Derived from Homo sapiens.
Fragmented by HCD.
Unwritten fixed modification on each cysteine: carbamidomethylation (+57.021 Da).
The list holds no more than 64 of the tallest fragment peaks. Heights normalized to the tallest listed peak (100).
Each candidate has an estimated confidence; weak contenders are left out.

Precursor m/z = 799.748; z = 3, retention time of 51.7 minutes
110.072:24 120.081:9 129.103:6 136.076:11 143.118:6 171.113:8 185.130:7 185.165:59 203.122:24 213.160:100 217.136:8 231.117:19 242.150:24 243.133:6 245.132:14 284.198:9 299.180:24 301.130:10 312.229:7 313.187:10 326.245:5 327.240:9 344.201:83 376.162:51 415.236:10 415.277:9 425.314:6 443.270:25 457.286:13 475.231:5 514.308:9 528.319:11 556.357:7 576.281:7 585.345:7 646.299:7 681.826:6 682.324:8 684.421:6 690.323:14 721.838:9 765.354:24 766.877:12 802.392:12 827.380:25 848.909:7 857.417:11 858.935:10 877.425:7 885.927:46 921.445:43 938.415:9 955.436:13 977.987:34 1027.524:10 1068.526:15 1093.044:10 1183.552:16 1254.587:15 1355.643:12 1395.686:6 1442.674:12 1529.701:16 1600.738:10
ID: VLMVLAGLASSTADIQHNTVHYG - 99%
PTMs: none
Molecular formula: C105H169N29O33S
Monoisotopic mass: 2396.2158 Da
Source protein: Carbohydrate sulfotransferase 8 (CHST8, Q9H2A9)
Residues: 208-230
Taxon: Homo sapiens
Peak assignments: 110.07 [immonium H], 136.08 [immonium Y], 143.12 [internal GL-CO], 171.11 [internal GL], 185.13 [internal LA], 185.17 [a2], 203.12 [internal MV-CO], 213.16 [b2], 217.14 [internal LM-CO], 231.12 [internal MV], 242.15 [internal IQ], 245.13 [internal LM], 284.20 [internal VLA], 301.13 [internal HY], 313.19 [internal AGLA], 344.20 [b3], 376.16 [y3], 415.24 [internal MVLA], 415.28 [a4], 443.27 [b4], 457.29 [internal LMVL], 475.23 [y4], 556.36 [b5], 576.28 [y5], 690.32 [y6], 721.84 [y13 2+], 765.35 [y14 2+], 827.38 [y7], 848.91 [y16-NH3 2+], 857.42 [y16 2+], 885.93 [y17 2+], 921.45 [y18 2+], 938.42 [y8-NH3], 955.44 [y8], 977.99 [y19 2+], 1027.52 [y20 2+], 1068.53 [y9], 1093.04 [y21 2+], 1183.55 [y10], 1254.59 [y11], 1355.64 [y12], 1442.67 [y13], 1529.70 [y14], 1600.74 [y15]